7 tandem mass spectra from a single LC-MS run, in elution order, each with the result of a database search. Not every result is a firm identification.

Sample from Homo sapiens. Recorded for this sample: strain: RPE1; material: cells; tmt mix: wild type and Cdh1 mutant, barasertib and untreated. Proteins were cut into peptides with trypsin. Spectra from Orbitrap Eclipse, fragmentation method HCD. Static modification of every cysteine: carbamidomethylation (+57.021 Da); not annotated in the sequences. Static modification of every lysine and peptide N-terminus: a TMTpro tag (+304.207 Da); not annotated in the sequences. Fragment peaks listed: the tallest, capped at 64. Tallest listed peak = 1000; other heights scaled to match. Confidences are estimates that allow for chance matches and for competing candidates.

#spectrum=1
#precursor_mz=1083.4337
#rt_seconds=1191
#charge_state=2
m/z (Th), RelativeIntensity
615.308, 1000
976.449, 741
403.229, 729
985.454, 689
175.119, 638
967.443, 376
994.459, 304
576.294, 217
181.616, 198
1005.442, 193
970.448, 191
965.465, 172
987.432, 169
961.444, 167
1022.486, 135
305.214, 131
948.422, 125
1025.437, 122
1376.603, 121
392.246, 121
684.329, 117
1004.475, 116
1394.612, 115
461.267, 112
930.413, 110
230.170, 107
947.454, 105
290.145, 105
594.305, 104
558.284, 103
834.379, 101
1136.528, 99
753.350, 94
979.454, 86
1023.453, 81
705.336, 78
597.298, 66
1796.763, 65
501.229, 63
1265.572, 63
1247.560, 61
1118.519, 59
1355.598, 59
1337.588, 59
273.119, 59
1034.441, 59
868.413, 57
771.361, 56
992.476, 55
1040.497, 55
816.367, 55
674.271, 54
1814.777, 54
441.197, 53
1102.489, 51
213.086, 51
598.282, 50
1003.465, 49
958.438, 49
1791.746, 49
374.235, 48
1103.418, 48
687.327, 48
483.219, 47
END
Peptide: SS(+79.97)DEENGPPSS(+79.97)PDLDR (fairly confident); or S(+79.97)SDEENGPPSS(+79.97)PDLDR (doubtful)
These differ only in where the modification sits.
Precursor neutral mass: 2164.853 Da | Stretches of unproven order: S2-D3, E4-G7, P8-S11, P12-D13
What each peak is (best match): 615.308 (y5), 403.229 (y3), 175.119 (y1), 576.294 (b3-H3PO4), 1005.442 (b7-H3PO4), 965.465 (y9-H3PO4), 1022.486 (y10-H3PO4), 305.214 (whole tag), 948.422 (b6-H3PO4), 392.246 (b1), 684.329 (y6-H3PO4), 1394.612 (y13-H3PO4), 461.267 (b2-H3PO4), 290.145 (y2), 834.379 (b5-H3PO4), 1136.528 (y11-H3PO4), 705.336 (b4-H3PO4), 597.298 (y5-H2O), 501.229 (y4-NH3), 1265.572 (y12-H3PO4), 273.119 (y2-NH3), 1034.441 (p-H3PO4++), 868.413 (y8-H3PO4), 771.361 (y7-H3PO4), 674.271 (b3), 441.197 (PDLD internal), 1102.489 (b8-H3PO4), 213.086 (PD internal), 598.282 (y5-NH3), 1103.418 (b7)

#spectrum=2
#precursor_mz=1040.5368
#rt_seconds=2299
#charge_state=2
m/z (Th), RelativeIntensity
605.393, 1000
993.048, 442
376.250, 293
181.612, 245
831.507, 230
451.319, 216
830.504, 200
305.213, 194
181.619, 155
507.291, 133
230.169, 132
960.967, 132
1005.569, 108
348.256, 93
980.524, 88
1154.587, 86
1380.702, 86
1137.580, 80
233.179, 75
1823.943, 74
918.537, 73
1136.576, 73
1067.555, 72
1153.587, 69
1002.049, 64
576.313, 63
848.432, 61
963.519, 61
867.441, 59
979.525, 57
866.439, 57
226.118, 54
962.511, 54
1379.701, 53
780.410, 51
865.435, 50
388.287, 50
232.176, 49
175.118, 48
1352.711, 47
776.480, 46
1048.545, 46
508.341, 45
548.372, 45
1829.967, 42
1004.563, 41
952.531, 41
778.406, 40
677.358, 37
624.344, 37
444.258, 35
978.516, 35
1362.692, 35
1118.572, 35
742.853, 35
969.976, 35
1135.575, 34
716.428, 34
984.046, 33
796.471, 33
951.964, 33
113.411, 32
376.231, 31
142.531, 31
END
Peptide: AMS(+79.97)TTSISSPQPGK (leaning); or AMST(+79.97)TSISSPQPGK (doubtful); or AMSTT(+79.97)SISSPQPGK (doubtful); or AMSTTS(+79.97)ISSPQPGK (doubtful)
These differ only in where the modification sits.
Precursor neutral mass: 2079.059 Da
What each peak is (best match): 605.393 (y3), 376.250 (b1), 451.319 (y1), 830.504 (y5), 305.213 (whole tag), 507.291 (b2), 348.256 (a1), 576.313 (b3-H3PO4), 865.435 (b6-H3PO4), 508.341 (y2), 1004.563 (y7), 778.406 (b5-H3PO4), 677.358 (b4-H3PO4), 978.516 (b7-H3PO4), 716.428 (y4-NH3)

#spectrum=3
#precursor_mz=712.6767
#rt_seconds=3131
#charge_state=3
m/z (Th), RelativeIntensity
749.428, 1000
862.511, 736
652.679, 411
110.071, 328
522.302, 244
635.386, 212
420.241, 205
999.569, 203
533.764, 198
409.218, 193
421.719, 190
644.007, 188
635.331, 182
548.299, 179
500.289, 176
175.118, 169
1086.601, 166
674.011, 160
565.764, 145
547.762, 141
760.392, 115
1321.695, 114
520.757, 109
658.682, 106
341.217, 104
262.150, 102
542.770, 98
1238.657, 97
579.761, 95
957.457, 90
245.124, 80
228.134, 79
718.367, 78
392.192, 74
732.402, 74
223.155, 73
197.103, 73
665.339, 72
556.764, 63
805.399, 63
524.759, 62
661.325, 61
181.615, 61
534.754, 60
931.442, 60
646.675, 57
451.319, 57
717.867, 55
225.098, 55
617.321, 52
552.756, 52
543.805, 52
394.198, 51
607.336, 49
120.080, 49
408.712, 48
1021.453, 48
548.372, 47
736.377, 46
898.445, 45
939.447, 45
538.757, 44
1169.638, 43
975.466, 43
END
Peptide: DQSTS(+79.97)M(+15.99)SHINLLFSR (fairly confident)
Precursor neutral mass: 2135.008 Da | Stretches of unproven order: none
What each peak is: 749.428 (y6), 862.511 (y7), 110.071 (immonium H), 522.302 (y4), 635.386 (y5), 420.241 (b1), 999.569 (y8), 409.218 (y3), 635.331 (b3), 548.299 (b2), 500.289 (y8++), 175.118 (y1), 1086.601 (y9), 341.217 (INL internal), 262.150 (y2), 245.124 (y2-NH3), 228.134 (IN internal), 718.367 (b4-H2O), 392.192 (y3-NH3), 732.402 (y6-NH3), 197.103 (SH-CO internal), 805.399 (b5-H3PO4), 225.098 (SH internal), 617.321 (y10++), 543.805 (y9++), 607.336 (a3), 120.080 (immonium F), 736.377 (b4), 1169.638 (y10-CH4SO)

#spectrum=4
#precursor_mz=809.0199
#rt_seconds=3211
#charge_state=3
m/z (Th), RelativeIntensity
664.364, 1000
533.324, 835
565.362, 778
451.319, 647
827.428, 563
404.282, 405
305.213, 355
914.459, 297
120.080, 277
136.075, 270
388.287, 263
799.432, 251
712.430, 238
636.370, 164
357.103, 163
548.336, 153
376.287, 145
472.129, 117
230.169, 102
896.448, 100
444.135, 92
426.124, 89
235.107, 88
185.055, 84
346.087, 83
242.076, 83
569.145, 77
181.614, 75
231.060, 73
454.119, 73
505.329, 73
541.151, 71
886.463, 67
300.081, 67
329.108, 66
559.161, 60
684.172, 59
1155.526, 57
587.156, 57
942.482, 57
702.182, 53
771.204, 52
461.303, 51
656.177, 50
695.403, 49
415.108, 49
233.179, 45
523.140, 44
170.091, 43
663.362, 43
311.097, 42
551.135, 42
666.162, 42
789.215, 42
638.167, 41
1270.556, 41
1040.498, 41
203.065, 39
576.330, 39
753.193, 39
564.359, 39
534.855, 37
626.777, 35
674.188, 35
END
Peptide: VEMYSGS(+79.97)DDDDDFNK (confident)
Precursor neutral mass: 2424.038 Da | Stretches of unproven order: G6-D10
What each peak is: 664.364 (b3), 533.324 (b2), 565.362 (y2), 451.319 (y1), 827.428 (b4), 404.282 (b1), 305.213 (whole tag), 914.459 (b5), 120.080 (immonium F), 136.075 (immonium Y), 799.432 (a4), 712.430 (y3), 636.370 (a3), 548.336 (y2-NH3), 376.287 (a1), 896.448 (b5-H2O), 346.087 (DDD internal), 231.060 (DD internal), 505.329 (a2), 886.463 (a5), 1155.526 (b8-H3PO4), 942.482 (y5), 695.403 (y3-NH3), 1270.556 (b9-H3PO4), 1040.498 (b7-H3PO4), 203.065 (DD-CO internal)

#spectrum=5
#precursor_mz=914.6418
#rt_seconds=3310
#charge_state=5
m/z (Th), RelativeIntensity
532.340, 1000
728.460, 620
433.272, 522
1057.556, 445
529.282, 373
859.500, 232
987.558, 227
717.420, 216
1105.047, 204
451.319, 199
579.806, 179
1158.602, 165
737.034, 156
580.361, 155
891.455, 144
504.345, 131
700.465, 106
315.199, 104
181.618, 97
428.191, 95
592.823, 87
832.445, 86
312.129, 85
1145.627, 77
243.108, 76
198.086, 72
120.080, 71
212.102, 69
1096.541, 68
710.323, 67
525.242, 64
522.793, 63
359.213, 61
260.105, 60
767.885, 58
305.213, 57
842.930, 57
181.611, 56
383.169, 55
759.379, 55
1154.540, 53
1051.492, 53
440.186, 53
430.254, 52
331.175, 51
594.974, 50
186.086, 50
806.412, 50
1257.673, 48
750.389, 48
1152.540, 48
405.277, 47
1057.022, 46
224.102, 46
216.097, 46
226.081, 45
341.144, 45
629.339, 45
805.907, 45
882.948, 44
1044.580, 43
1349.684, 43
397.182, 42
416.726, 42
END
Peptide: QVPVMQGTGM(+15.99)QGASIQGGSQPGGFS(+79.97)PGQNQVTPQDHEK (fairly confident)
Precursor neutral mass: 4568.173 Da | Stretches of unproven order: P3-V4, G9-M10, Q11-S25, G27-Q28, N29-Q30, P33-Q34
What each peak is: 532.340 (b2), 728.460 (b4), 433.272 (b1), 1057.556 (y6), 529.282 (y6++), 859.500 (b5), 987.558 (b6), 717.420 (y3), 1105.047 (y18-H3PO4++), 451.319 (y1), 579.806 (y7++), 1158.602 (y7), 580.361 (y2), 891.455 (y13++), 504.345 (a2), 700.465 (a4), 428.191 (GQNQ internal), 832.445 (y4), 1145.627 (b8), 243.108 (QN internal), 198.086 (SQ-H2O internal), 120.080 (immonium F), 212.102 (PGG internal), 525.242 (PGQNQ internal), 359.213 (y3++), 260.105 (MQ internal), 305.213 (whole tag), 842.930 (y12++), 186.086 (QG internal), 806.412 (y11-NH3++ iso1), 1257.673 (y8), 750.389 (y10++), 405.277 (a1), 216.097 (SQ internal), 341.144 (PQD internal), 629.339 (y8++), 805.907 (y11-NH3++), 882.948 (y13-NH3++), 1044.580 (b7), 1349.684 (b10), 397.182 (PGQN internal), 416.726 (y4++)

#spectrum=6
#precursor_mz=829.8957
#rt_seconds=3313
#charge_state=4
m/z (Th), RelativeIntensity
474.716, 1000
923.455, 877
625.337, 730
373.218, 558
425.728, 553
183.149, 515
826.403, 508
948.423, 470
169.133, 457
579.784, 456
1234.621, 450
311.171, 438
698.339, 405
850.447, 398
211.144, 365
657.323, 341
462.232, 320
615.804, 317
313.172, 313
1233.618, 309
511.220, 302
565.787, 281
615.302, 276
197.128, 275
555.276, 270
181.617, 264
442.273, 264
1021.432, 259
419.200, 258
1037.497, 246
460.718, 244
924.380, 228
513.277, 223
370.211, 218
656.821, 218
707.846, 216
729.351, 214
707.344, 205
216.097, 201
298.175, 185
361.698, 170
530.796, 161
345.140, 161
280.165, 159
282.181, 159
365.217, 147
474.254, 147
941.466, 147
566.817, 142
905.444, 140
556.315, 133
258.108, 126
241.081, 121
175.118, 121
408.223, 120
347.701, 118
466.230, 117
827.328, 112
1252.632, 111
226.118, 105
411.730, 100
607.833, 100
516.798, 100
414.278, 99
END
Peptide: HGGS(+79.97)PQPLATTPLSQEPVNPPSEAS(+79.97)PTR (confident)
Precursor neutral mass: 3315.554 Da | Stretches of unproven order: S4-Q6, P7-L8, T10-N19, S22-S25, P26-T27
What each peak is: 474.716 (b6++), 923.455 (y9-H3PO4), 625.337 (b4-H3PO4), 373.218 (y3), 425.728 (b6-H3PO4++), 183.149 (PL-CO internal), 826.403 (y8-H3PO4), 948.423 (b6), 169.133 (PV-CO internal), 579.784 (b8++), 1234.621 (y12-H3PO4 iso1), 311.171 (PVN internal), 850.447 (b6-H3PO4), 211.144 (PL internal), 657.323 (b10-H2O++ iso1), 462.232 (y9-H3PO4++), 615.804 (b9++ iso1), 313.172 (b4-H3PO4++), 1233.618 (y12-H3PO4), 511.220 (y9++), 615.302 (b9++), 197.128 (PV internal), 555.276 (PLSQE internal), 442.273 (b1), 1021.432 (y9), 1037.497 (y10-H3PO4), 924.380 (y8), 513.277 (y5-H3PO4), 656.821 (b10-H2O++), 707.846 (b11-H2O++ iso1), 729.351 (y7-H3PO4), 707.344 (b11-H2O++), 216.097 (SQ internal), 298.175 (PLS internal), 361.698 (b5-H3PO4++), 530.796 (b8-H3PO4++), 345.140 (SQE internal), 280.165 (PLS-H2O internal), 282.181 (PLA internal), 474.254 (b7-H3PO4++), 556.315 (b3), 258.108 (QE internal), 175.118 (y1), 408.223 (PVNP internal), 827.328 (y7), 226.118 (PQ internal), 414.278 (a1)

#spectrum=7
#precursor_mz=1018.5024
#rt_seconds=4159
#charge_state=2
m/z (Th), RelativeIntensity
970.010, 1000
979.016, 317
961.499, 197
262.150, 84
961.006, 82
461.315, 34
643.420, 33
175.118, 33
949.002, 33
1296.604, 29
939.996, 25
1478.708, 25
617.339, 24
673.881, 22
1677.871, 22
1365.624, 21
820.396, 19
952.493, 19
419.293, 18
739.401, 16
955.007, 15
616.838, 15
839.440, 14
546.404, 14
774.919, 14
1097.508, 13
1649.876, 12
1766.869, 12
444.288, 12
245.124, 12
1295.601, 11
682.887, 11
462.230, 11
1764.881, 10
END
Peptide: RLS(+79.97)AQFENLMAESR (fairly confident)
Precursor neutral mass: 2034.990 Da | Stretches of unproven order: L2-S3, A4-E7, N8-M10, A11-E12
What each peak is: 262.150 (y2), 461.315 (b1), 643.420 (b3-H3PO4), 175.118 (y1), 820.396 (y7), 616.838 (b8-H3PO4++), 546.404 (a2), 245.124 (y2-NH3), 1295.601 (y11), 462.230 (y4)